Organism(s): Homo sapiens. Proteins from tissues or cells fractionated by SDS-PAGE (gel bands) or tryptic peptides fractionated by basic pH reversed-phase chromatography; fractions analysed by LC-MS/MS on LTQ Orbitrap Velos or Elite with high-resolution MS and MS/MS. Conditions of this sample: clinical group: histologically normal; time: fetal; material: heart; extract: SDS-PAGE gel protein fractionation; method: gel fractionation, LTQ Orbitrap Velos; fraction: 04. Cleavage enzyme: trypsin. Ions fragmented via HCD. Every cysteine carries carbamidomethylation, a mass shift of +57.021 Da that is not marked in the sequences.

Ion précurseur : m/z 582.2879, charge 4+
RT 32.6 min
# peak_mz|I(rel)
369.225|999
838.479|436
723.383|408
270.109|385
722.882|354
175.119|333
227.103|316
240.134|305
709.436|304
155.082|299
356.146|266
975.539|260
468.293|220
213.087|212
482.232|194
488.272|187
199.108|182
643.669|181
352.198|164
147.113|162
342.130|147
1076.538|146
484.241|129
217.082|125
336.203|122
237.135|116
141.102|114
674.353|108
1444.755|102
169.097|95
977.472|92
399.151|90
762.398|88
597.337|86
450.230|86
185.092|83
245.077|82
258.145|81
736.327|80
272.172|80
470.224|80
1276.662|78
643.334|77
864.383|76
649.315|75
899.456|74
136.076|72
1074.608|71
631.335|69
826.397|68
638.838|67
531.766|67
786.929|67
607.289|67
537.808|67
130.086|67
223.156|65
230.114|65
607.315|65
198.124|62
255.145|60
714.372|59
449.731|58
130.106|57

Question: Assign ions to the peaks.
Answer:
m/z 369.23: y3
m/z 838.48: y7
m/z 723.38: y13++ iso1
m/z 270.11: b3
m/z 722.88: y13++
m/z 175.12: y1
m/z 227.10: internal EP
m/z 240.13: internal EK-H2O
m/z 709.44: y6
m/z 155.08: b2
m/z 356.15: internal EPE
m/z 975.54: y8
m/z 468.29: y4
m/z 213.09: internal PD
m/z 488.27: y8++
m/z 199.11: internal EP-CO
m/z 352.20: y3-NH3
m/z 342.13: internal PDE
m/z 484.24: internal PEEK
m/z 217.08: internal DE-CO
m/z 237.14: internal VH
m/z 141.10: internal PA-CO
m/z 674.35: y12++
m/z 1444.76: y13
m/z 169.10: internal PA
m/z 399.15: b4
m/z 185.09: internal PD-CO
m/z 245.08: internal DE
m/z 258.15: internal EK
m/z 736.33: b14-NH3++
m/z 272.17: y2
m/z 470.22: internal PASDV
m/z 1276.66: y11
m/z 643.33: y17+++
m/z 864.38: b8-H2O
m/z 1074.61: y9
m/z 638.84: y11++
m/z 786.93: y14++
m/z 537.81: y9++
m/z 255.15: y2-NH3
m/z 714.37: y13-NH3++

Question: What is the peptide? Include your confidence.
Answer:
1) GPDEPEEKPASDVHEQLVPPR | 0.99